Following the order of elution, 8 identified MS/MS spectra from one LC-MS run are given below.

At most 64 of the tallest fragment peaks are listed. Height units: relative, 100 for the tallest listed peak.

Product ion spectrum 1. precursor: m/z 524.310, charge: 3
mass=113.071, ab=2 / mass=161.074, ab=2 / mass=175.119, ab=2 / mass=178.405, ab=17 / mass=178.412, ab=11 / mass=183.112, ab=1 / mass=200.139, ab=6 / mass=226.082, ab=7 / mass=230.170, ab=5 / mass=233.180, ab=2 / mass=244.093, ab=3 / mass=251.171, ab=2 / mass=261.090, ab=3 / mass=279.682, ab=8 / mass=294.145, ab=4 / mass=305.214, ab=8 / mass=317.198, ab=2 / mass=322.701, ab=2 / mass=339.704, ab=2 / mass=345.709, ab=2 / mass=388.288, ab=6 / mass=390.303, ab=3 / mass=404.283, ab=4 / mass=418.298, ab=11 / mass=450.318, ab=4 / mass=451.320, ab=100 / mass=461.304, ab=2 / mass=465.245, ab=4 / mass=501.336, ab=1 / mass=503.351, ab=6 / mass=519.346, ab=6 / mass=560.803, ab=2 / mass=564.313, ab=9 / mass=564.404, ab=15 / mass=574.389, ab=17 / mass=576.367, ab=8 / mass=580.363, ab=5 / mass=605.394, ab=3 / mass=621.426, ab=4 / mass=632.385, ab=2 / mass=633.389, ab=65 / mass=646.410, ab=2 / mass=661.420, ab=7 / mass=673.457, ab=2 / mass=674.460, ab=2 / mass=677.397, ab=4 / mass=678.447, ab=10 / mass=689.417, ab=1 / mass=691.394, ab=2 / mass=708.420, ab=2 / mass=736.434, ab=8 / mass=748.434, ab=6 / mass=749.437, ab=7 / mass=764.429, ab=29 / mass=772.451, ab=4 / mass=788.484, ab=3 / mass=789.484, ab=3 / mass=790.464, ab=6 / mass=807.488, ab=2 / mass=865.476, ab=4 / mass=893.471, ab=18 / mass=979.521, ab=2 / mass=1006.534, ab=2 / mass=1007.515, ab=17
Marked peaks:
451.32	y1
564.40	y2
678.45	y3
807.49	y4
418.30	b1
519.35	b2
576.37	b3
633.39	b4
764.43	b5
893.47	b6
1007.52	b7
661.42	y3-NH3
789.48	y4-H2O
790.46	y4-NH3
501.34	b2-H2O
390.30	a1
605.39	a4
736.43	a5
865.48	a6
979.52	a7
226.08	internal EN-H2O
244.09	internal EN
261.09	internal ME
305.21	whole tag
First choice: (tmtpro)-LTGGMENIK(tmtpro) (99%)
Mods: a TMTpro tag on the N-terminus and a TMTpro tag on K9
Protein: Molybdenum cofactor sulfurase (MOCOS, Q96EN8)
Position in protein: 338-346

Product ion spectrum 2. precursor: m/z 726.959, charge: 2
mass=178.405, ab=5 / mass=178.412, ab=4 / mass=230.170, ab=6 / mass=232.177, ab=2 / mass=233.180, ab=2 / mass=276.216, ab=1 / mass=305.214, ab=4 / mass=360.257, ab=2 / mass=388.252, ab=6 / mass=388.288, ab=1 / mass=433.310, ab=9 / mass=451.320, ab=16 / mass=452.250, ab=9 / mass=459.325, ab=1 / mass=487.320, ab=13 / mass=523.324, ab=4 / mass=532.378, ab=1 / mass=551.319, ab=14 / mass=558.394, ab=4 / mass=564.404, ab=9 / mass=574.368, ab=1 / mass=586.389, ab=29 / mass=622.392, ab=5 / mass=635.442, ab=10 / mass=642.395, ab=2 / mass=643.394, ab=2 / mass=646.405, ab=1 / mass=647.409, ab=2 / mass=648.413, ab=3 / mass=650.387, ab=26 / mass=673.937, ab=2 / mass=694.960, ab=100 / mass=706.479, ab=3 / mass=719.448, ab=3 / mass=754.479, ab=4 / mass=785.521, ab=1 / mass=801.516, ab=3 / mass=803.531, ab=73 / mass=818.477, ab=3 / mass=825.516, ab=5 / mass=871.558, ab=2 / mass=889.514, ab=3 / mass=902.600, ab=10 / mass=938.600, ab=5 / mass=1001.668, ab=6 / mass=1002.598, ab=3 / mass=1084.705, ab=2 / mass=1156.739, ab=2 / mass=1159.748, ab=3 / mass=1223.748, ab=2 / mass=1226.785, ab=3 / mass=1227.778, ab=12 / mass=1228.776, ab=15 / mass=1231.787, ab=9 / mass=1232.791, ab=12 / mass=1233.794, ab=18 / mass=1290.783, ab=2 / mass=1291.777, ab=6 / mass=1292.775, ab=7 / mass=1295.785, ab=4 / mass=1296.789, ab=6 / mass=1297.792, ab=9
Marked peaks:
451.32	y1
564.40	y2
635.44	y3
706.48	y4
803.53	y5
902.60	y6
1001.67	y7
452.25	b1
551.32	b2
650.39	b3
818.48	b5
889.51	b6
1002.60	b7
433.31	y1-H2O
487.32	b2-CH4SO
586.39	b3-CH4SO
754.48	b5-CH4SO
825.52	b6-CH4SO
938.60	b7-CH4SO
523.32	a2
622.39	a3
694.96	p-CH4SO^2+
305.21	whole tag
First choice: (tmtpro)-M(ox)VVPAALK(tmtpro) (99%)
Mods: a TMTpro tag on the N-terminus, oxidation on M1 and a TMTpro tag on K8

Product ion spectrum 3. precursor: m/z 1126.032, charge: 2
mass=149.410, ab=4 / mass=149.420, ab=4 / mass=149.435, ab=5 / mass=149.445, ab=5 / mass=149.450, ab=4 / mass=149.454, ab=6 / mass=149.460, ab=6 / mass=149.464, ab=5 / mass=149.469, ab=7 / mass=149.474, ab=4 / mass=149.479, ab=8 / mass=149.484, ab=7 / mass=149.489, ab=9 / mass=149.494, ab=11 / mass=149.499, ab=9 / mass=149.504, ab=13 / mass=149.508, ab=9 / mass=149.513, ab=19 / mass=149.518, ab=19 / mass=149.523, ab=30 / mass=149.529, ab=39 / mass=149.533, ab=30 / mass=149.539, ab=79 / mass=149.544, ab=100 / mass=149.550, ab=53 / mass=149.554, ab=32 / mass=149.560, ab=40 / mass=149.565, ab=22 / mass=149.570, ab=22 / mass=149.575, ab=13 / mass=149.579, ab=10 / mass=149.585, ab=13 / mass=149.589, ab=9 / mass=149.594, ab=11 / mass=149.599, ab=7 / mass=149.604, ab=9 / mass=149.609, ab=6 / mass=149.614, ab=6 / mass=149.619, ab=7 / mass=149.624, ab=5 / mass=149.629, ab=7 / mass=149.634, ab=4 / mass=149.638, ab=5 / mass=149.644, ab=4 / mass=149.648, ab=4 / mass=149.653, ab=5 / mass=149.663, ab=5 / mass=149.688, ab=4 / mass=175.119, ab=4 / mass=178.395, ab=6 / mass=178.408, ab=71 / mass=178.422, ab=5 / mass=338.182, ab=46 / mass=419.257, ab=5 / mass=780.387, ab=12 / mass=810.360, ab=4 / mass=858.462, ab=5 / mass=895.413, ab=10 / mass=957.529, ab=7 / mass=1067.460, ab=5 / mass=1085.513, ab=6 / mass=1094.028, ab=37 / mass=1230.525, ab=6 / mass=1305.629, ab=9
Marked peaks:
175.12	y1
338.18	y2
780.39	y6
895.41	y7
1067.46	y9
1230.53	y10
419.26	b1
858.46	b5-CH4SO
957.53	b6-CH4SO
1094.03	p-CH4SO^2+
First choice: (tmtpro)-NM(ox)ELNVYGDDVEVDYR (90%)
Mods: a TMTpro tag on the N-terminus and oxidation on M2
Protein: GPI-anchor transamidase (PIGK, Q92643)
Position in protein: 107-122

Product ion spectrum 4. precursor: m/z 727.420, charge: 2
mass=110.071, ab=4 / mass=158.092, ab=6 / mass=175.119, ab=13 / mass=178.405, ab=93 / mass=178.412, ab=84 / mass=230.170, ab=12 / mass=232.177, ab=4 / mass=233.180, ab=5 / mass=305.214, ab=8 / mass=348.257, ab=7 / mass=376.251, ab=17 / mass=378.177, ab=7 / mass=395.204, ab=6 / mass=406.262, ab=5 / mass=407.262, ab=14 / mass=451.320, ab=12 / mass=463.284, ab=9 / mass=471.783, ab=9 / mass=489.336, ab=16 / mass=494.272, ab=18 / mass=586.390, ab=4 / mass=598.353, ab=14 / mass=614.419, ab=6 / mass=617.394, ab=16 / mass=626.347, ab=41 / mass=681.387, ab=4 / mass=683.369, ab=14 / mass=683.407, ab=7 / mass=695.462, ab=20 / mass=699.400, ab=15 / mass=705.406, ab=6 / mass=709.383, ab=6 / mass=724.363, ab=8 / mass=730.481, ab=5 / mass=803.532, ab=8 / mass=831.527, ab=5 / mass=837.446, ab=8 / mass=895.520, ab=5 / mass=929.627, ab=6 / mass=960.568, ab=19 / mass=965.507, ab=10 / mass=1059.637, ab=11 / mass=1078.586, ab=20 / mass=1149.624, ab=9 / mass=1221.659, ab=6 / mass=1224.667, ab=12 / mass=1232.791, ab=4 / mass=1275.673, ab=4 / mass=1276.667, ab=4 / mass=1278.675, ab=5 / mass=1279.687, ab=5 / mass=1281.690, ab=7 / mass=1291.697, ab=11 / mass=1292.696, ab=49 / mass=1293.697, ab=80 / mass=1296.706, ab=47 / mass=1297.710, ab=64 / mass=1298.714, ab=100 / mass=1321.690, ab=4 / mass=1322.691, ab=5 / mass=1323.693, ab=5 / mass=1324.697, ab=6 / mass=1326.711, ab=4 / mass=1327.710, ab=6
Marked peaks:
175.12	y1
395.20	y3
494.27	y4
724.36	y6
837.45	y7
965.51	y8
1078.59	y9
376.25	b1
489.34	b2
617.39	b3
730.48	b4
831.53	b5
960.57	b6
1059.64	b7
158.09	y1-NH3
378.18	y3-NH3
348.26	a1
803.53	a5
305.21	whole tag
First choice: (tmtpro)-ALQLTEVYGR (99%)
Mods: a TMTpro tag on the N-terminus
Protein: Zinc finger FYVE domain-containing protein 26 (ZFYVE26, Q68DK2)
Position in protein: 1429-1438

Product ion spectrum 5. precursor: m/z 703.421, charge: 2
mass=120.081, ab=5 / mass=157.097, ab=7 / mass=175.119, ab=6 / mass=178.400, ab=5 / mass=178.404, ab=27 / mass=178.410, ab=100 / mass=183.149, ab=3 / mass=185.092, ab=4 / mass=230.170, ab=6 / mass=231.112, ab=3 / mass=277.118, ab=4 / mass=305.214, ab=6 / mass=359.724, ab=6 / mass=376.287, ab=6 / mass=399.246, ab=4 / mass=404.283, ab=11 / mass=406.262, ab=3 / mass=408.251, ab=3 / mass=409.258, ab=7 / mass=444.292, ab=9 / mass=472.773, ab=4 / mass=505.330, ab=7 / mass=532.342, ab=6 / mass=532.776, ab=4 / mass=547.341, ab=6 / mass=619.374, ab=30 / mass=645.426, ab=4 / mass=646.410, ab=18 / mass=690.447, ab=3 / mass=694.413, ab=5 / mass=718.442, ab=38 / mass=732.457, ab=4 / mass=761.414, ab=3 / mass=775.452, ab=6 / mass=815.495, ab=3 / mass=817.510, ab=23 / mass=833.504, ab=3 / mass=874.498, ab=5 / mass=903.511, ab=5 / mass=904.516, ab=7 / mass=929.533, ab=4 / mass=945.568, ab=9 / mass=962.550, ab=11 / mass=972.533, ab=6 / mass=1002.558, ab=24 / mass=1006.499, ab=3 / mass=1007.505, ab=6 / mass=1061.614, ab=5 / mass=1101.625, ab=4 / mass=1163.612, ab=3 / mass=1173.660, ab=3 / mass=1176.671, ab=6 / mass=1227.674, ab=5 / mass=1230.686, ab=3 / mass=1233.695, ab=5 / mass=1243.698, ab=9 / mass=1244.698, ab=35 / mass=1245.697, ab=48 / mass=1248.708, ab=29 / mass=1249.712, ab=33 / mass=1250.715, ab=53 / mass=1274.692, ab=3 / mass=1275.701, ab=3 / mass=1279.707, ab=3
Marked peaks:
175.12	y1
444.29	y4
761.41	y7
874.50	y8
1002.56	y10
404.28	b1
532.34	b3
645.43	b4
732.46	b5
833.50	b6
962.55	b7
1061.61	b8
815.50	b6-H2O
376.29	a1
694.41	p-H2O^2+
305.21	whole tag
First choice: (tmtpro)-VGALSTEVLGR (90%)
Mods: a TMTpro tag on the N-terminus
Protein: von Willebrand factor A domain-containing protein 5B2 (VWA5B2, Q8N398)
Position in protein: 735-745

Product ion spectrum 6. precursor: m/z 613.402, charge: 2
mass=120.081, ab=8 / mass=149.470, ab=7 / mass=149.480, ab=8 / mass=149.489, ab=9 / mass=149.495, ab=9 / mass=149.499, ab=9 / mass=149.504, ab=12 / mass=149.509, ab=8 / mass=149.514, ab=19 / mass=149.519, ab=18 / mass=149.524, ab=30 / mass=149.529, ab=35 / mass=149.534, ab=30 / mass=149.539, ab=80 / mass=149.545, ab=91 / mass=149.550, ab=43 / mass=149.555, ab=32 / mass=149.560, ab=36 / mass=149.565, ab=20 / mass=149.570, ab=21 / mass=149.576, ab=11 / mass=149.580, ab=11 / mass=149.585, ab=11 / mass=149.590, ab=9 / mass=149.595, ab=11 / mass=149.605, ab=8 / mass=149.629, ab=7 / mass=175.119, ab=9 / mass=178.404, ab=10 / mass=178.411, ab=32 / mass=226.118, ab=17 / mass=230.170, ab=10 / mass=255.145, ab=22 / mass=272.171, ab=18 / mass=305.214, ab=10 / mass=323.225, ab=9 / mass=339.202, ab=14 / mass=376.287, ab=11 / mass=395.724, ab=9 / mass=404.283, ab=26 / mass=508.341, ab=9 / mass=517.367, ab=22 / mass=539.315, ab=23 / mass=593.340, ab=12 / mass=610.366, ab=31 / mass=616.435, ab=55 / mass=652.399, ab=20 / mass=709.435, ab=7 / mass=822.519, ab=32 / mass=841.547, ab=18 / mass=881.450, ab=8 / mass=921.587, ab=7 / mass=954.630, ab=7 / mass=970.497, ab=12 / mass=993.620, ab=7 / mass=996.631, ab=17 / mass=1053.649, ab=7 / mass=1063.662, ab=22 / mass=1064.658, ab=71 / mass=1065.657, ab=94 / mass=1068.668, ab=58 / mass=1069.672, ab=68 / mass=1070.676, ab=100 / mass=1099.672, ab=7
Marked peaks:
175.12	y1
272.17	y2
610.37	y5
709.44	y6
822.52	y7
404.28	b1
517.37	b2
616.44	b3
841.55	b5
954.63	b6
255.15	y2-NH3
593.34	y5-NH3
376.29	a1
305.21	whole tag
First choice: (tmtpro)-VLVPQIPR (99%)
Mods: a TMTpro tag on the N-terminus
Protein: Alpha-1,6-mannosyl-glycoprotein 2-beta-N-acetylglucosaminyltransferase (MGAT2, Q10469)
Position in protein: 364-371

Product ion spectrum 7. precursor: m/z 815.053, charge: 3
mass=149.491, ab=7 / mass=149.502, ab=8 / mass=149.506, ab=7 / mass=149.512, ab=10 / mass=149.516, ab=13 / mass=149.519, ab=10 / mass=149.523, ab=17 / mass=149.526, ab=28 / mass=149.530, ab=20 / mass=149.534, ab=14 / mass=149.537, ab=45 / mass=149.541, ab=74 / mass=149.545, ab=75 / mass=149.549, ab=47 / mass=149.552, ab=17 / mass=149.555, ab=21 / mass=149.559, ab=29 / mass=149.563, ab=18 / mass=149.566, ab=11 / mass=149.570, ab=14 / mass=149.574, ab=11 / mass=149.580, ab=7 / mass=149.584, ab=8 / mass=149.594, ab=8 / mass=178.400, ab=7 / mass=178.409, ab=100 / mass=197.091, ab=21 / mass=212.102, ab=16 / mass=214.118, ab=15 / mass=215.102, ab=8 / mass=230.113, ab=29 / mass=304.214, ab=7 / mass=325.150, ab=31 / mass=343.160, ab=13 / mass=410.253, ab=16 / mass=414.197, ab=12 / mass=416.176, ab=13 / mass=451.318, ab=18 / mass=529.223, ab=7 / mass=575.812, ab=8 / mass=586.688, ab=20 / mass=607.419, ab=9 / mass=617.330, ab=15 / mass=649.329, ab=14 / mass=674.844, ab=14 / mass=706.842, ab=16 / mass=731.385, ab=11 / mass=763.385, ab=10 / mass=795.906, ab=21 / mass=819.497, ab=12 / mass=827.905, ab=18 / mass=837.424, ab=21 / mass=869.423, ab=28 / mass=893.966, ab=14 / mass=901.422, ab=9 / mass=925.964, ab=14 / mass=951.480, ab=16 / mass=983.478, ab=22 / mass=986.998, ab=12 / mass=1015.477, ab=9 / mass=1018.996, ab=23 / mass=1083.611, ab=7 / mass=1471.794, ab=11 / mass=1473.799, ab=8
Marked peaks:
451.32	y1
607.42	y2
304.21	y2^2+
819.50	y4
410.25	y4^2+
575.81	y7^2+
649.33	y8^2+
706.84	y9^2+
763.39	y10^2+
827.91	y11^2+
901.42	y12^2+
1015.48	y14^2+
215.10	b2
343.16	b3
414.20	b4
529.22	b5
617.33	y8-CH4SO^2+
674.84	y9-CH4SO^2+
731.39	y10-CH4SO^2+
795.91	y11-CH4SO^2+
869.42	y12-CH4SO^2+
983.48	y14-CH4SO^2+
197.09	b2-H2O
325.15	b3-H2O
416.18	internal TQAD
First choice: (ac)-ATQADLM(ox)ELDM(ox)AMEPDRK(tmtpro) (85%); (ac)-ATQADLM(ox)ELDMAM(ox)EPDRK(tmtpro) (10%)
Too few site-determining ions to place the modification firmly.
Mods: acetylation on the N-terminus, oxidation on M7, oxidation on M11 and a TMTpro tag on K18
Protein: Catenin beta-1 (CTNNB1, P35222)
Position in protein: 2-19

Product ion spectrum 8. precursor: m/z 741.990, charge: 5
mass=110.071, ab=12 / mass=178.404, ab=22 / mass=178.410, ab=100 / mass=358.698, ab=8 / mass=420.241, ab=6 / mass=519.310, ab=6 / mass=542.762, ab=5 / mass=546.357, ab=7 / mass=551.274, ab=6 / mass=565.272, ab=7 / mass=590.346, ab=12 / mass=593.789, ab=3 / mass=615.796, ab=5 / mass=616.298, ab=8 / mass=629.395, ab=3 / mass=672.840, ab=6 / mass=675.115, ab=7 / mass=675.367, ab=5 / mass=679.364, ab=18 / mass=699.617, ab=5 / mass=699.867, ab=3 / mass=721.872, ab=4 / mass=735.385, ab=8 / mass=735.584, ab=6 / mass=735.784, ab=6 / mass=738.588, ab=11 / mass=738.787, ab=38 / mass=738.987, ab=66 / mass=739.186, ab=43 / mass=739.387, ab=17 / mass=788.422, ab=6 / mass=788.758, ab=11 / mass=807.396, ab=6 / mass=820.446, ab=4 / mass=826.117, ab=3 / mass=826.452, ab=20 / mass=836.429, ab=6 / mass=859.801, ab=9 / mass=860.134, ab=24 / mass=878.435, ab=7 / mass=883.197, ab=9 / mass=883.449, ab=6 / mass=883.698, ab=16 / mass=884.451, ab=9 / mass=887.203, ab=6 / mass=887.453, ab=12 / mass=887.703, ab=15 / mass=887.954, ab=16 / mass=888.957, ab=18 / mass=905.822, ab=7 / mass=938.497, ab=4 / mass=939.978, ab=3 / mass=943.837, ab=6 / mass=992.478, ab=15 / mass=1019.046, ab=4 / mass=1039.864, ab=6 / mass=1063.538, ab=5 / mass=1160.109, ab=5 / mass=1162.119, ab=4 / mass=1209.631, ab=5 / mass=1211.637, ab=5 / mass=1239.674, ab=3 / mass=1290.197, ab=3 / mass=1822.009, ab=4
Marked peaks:
679.36	y15^3+
788.42	y18^3+
826.12	y19^3+
859.80	y20^3+
420.24	b1
519.31	b2
590.35	b3
807.40	b5
878.44	b6
992.48	b7
565.27	b8^2+
615.80	b9^2+
721.87	b11^2+
738.59	p-NH3^5+
110.07	immonium H
738.79	p-NH3^5+ iso1
738.99	p-NH3^5+ iso2
739.19	p-NH3^5+ iso3
788.76	y18^3+ iso1
860.13	y20^3+ iso1
First choice: (tmtpro)-DVAC(cam)GANHTLVLDSQK(tmtpro)RVFSWGFGGYGR (90%)
Mods: a TMTpro tag on the N-terminus, carbamidomethylation on C4 and a TMTpro tag on K16
Protein: Protein RCC2 (RCC2, Q9P258)
Position in protein: 334-361

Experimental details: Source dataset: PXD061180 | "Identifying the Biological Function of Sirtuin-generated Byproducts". The sample originates from Homo sapiens. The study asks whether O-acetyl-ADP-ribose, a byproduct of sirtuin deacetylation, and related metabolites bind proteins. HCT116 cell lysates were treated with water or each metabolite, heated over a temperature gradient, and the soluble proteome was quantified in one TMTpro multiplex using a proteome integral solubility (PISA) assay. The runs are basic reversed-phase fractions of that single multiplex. Sample conditions: strain: HCT116; material: cell lysate; extract: soluble fraction after 48-58 °C heat gradient; multiplexed treatments: water control, O-acetyl-ADP-ribose, ADP-ribose, nicotinamide, NAD, AMP (1 mM each). Proteolysis: trypsin. Spectra from Orbitrap Fusion Lumos, fragmentation method HCD.